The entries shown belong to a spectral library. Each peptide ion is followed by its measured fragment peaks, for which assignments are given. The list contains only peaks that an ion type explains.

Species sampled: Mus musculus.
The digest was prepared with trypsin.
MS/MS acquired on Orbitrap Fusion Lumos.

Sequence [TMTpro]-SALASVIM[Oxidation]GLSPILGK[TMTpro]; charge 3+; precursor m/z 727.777
298.176	6	int(LSP)
305.214	37	intact tag
318.147	15	int(IM[Oxidation]G)
392.245	5	b1
451.319	100	y1
463.283	14	b2
508.340	94	y2
576.366	37	b3
621.424	69	y3
647.403	40	b4
716.424	62	b5-H2O
734.435	66	b5
734.507	9	y4
815.493	73	b6-H2O
831.560	48	y5
833.503	61	b6
918.593	11	y6
946.589	13	b7
Confidence: very strong

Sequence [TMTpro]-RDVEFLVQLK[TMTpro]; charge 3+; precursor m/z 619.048
120.080	26	immonium F
288.674	12	b2++
305.214	24	intact tag
451.319	100	y1
564.402	45	y2
675.434	16	y3-NH3
692.460	23	y3
787.424	15	b4-NH3
791.528	15	y4
804.451	48	b4
923.524	35	a5
934.492	19	b5-NH3
951.519	64	b5
1036.608	69	a6
1047.575	8	b6-NH3
1064.602	87	b6
1135.675	32	a7
1163.670	45	b7
1263.733	17	a8
1291.728	42	b8
1376.813	12	y9-H2O
Confidence: very strong

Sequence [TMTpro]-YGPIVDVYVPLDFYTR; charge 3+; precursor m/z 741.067
120.080	13	immonium F
136.075	31	immonium Y
175.118	10	y1
183.149	11	int(PI-CO)
187.107	4	int(VD-CO)
211.144	5	int(PI)
215.102	7	int(VD)
259.139	4	y2-NH3
305.214	8	intact tag
326.170	15	int(PLD)
425.239	4	int(PIVD)
439.229	3	y3
440.282	4	a1
468.277	17	b1
473.239	7	int(PLDF)
525.298	70	b2
586.298	41	y4
622.351	26	b3
636.303	3	int(PLDFY)
701.324	14	y5
707.440	27	a4
735.435	72	b4
814.409	10	y6
834.503	16	b5
894.436	6	y7-NH3
911.461	100	y7
949.529	80	b6
1010.529	19	y8
1048.598	16	b7
1173.591	25	y9
1272.660	4	y10
1387.687	6	y11
Confidence: very strong

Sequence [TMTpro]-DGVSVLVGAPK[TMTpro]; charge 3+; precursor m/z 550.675
305.214	31	intact tag
420.241	11	b1
451.319	76	y1
548.372	100	y2
576.332	16	b3
645.352	47	b4-H2O
663.362	47	b4
676.430	13	y4
744.420	31	b5-H2O
762.430	62	b5
1230.770	17	y10
Confidence: very strong